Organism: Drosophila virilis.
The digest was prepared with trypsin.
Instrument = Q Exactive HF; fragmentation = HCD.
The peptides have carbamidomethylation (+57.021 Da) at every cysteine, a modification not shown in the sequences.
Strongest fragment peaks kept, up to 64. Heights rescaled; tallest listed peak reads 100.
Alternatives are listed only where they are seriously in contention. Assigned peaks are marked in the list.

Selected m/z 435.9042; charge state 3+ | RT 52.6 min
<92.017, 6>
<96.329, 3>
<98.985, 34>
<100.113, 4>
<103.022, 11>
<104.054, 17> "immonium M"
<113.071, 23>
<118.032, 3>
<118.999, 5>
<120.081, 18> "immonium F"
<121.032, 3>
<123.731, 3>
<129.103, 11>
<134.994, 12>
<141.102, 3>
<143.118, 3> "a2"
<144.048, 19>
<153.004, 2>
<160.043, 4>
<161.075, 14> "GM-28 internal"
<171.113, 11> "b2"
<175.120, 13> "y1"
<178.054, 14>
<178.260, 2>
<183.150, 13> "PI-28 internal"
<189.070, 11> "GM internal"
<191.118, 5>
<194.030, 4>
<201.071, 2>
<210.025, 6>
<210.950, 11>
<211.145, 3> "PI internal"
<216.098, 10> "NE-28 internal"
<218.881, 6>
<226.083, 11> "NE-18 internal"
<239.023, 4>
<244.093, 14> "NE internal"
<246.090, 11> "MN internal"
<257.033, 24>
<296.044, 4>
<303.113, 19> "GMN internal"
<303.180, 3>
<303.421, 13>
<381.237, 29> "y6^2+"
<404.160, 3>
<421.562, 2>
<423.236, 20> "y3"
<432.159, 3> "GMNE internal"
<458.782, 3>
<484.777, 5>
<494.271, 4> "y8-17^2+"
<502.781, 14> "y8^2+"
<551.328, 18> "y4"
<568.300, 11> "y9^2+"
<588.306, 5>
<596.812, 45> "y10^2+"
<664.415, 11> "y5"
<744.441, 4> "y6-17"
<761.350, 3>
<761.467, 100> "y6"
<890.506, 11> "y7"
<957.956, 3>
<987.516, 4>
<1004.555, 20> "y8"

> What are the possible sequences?
LGMNEPIKTFR
Posterior probability: 99%

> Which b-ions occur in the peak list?
b2.